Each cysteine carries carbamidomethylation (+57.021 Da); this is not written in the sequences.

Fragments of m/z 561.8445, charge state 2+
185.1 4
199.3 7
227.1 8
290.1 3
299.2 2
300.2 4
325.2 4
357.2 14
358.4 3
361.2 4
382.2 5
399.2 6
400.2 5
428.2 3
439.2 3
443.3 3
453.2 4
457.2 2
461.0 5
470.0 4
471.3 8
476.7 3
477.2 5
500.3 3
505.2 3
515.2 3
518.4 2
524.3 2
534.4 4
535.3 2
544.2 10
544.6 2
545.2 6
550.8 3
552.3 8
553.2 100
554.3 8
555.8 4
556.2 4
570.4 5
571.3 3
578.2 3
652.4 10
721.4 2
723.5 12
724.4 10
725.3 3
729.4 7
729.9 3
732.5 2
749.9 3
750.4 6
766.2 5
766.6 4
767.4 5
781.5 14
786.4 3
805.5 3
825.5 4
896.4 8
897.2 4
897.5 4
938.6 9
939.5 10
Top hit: LAGGTAVPVPLK (prob. 99%)
Formula: C52H91N13O14
Share of listed intensity explained: 45%
Cleavages seen: 6 of 11
Species: Prymnesium parvum
Order not fixed by the main ion series: L1-A2, P8-V9, P10-K12
Marked peaks:
ion	m/z
y3	357.2
y6	652.4
y7	723.5
y10	938.6
b2	185.1
b4	299.2
b6	471.3
b7	570.4
b5-H2O	382.2
b6-H2O	453.2
b7-H2O	552.3
a6	443.3
p-H2O++	553.2
y3 13C	358.4

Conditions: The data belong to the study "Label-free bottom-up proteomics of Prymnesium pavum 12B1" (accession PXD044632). The sample is from Prymnesium parvum. Digestion of the proteins employed trypsin. Spectra were acquired by CID fragmentation; the instrument was Orbitrap Fusion. Fragment tolerance: 0.5 m/z.